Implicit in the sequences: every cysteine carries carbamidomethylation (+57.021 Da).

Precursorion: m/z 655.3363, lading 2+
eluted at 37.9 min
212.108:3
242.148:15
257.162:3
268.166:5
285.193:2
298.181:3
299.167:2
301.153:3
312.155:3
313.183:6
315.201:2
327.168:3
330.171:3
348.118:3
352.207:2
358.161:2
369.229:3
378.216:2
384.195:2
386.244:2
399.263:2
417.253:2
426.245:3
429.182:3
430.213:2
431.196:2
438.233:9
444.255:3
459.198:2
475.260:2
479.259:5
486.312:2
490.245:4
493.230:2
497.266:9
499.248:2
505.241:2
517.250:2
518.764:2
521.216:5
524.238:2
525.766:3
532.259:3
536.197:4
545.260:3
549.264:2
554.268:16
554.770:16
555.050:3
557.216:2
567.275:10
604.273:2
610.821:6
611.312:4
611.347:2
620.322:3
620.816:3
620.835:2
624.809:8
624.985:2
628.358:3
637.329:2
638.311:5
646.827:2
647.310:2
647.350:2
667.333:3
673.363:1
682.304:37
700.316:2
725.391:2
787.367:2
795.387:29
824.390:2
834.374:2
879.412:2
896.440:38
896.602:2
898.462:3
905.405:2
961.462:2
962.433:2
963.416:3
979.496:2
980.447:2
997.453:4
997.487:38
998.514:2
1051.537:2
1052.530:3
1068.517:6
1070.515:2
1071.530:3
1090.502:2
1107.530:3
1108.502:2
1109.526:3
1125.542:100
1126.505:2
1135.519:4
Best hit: AIGATTLDEYQK
Confidence: 0.99
Theoretical neutral mass: 1308.6561 Da
Explained intensity: 68%
Bonds covered: 8 of 11
From protein: Chaperone protein ClpB (clpB, A0A1J7CHJ3)
Species: Flavobacterium johnsoniae
Fragment assignments: 242.148 -> b(3), 257.162 -> y(2)-H2O, 285.193 -> a(4), 313.183 -> b(4), 358.161 -> int(LDE), 438.233 -> y(3), 490.245 -> y(8)-H2O++, 497.266 -> b(6)-H2O, 499.248 -> y(8)++, 525.766 -> y(9)-H2O++, 536.197 -> int(DEYQ), 549.264 -> y(4)-H2O, 554.268 -> y(10)-H2O++, 554.770 -> y(10)-NH3++, 567.275 -> y(4), 610.821 -> y(11)-H2O++, 611.312 -> y(11)-NH3++, 628.358 -> b(7), 646.827 -> precursor-NH3++, 682.304 -> y(5), 725.391 -> b(8)-H2O, 795.387 -> y(6), 879.412 -> y(7)-NH3, 896.440 -> y(7), 980.447 -> y(8)-NH3, 997.487 -> y(8), 1068.517 -> y(9), 1107.530 -> y(10)-H2O, 1108.502 -> y(10)-NH3, 1125.542 -> y(10)

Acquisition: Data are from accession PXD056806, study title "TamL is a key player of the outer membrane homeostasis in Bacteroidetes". Source organism: Flavobacterium johnsoniae. Experimental condition: medium: CYE medium. Protein cleavage by trypsin. Measurements were performed with timsTOF Pro as the instrument.